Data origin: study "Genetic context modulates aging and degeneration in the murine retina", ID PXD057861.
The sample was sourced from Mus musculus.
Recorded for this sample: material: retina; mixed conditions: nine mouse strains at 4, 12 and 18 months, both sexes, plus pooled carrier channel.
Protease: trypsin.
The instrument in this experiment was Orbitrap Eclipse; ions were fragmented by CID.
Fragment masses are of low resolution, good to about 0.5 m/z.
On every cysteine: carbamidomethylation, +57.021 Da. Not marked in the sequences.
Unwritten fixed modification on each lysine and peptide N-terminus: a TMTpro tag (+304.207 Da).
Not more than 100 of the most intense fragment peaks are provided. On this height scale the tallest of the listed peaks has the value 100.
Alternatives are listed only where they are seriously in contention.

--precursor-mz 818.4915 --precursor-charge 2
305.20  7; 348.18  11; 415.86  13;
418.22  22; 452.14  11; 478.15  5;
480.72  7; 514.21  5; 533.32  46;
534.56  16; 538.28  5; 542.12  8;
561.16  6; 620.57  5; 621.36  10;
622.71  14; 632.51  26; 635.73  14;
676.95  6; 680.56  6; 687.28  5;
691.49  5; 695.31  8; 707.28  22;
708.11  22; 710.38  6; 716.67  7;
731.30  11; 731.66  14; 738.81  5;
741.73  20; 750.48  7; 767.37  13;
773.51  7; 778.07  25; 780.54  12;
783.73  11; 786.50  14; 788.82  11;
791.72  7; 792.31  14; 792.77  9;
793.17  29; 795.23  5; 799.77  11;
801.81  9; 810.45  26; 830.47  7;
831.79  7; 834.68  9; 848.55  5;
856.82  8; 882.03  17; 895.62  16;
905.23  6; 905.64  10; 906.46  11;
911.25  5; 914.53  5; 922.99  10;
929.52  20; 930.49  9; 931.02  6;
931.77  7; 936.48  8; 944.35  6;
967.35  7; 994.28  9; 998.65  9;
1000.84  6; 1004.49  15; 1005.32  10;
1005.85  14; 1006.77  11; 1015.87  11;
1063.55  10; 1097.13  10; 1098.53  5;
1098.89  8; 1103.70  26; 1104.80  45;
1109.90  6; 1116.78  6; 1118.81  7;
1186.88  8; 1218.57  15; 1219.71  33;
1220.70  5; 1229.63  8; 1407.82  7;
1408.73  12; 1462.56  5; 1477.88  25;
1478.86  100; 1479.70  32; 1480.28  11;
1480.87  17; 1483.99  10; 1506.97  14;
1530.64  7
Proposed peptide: LDVVVVSVAGAFR
Certainty: 99%
Alternative assignments: none in contention
Formula: C69[13C]7H127N17[15N]2O20
Monoisotopic mass: 1634.9680 Da
Intensity explained: 17%
Backbone bonds with an ion: 6 of 12
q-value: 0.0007
Protein match: Atlastin-3 (Atl3, Q91YH5)
Protein positions: 58-70
Organism: Mus musculus
Precursor neutral mass: 1634.968 Da
Peptide ends: one end was not made by the enzyme
Residues whose order the peaks leave open: S7-R13
Assignments: y7 at 707.28, y10 at 1004.49, y11 at 1103.70, y12 at 1218.57, b1 at 418.22, b2 at 533.32, b4 at 731.30, b5 at 830.47, b6 at 929.52, b7-H2O at 998.65, b6 13C at 930.49, y10 13C at 1005.32